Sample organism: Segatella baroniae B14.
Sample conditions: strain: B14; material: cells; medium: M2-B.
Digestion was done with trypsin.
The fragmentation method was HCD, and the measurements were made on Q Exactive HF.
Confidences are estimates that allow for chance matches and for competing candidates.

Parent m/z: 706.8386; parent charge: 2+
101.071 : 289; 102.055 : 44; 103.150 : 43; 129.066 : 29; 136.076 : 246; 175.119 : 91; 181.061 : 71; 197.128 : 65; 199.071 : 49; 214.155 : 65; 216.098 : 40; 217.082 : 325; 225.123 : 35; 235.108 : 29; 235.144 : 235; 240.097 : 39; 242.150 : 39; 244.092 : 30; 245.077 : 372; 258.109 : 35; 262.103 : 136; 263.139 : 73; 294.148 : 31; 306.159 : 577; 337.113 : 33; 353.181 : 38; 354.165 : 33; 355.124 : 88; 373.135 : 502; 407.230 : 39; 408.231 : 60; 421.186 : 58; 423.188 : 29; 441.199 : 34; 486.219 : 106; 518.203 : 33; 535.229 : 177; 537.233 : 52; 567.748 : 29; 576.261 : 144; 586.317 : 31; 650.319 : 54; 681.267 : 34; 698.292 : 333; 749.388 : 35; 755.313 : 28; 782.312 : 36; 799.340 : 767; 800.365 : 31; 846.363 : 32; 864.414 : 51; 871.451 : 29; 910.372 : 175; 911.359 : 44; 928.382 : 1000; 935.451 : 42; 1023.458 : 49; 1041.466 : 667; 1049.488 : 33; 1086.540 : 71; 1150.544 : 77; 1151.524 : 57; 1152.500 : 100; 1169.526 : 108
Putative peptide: YVTNADVLNEM(+15.99)K
Confidence in the match: 90%
Alternatives: nothing close
Modifications: oxidation on M11
Calculated monoisotopic mass: 1411.6653 Da
Precursor error: -1.9 ppm
Share of listed intensity explained: 14%
Protein match: TonB-dependent siderophore receptor (PBR_0438, D8DUF8)
Protein positions: 347-358
Organism: Segatella baroniae
Labelled peaks: immonium Y 136.076; a2 235.144; y10 1150.544; b2 263.139; y10-CH4SO 1086.540; y5 650.319; y4 537.233; y7 864.414; immonium E 102.055; y8 935.451; y6 749.388; y9 1049.488; y2 294.148; y5-CH4SO 586.317; y3 423.188; y8-CH4SO 871.451
Further peaks fit a co-eluting peptide: DEQLETYNDMR, charge 2, m/z 707.30; its peaks: y1 175.119; b2 245.077; y2 306.159; b3 373.135; y3 421.186; b4 486.219; y4 535.229; y5 698.292; y6 799.340; y7 928.382; y8 1041.466; y9 1169.526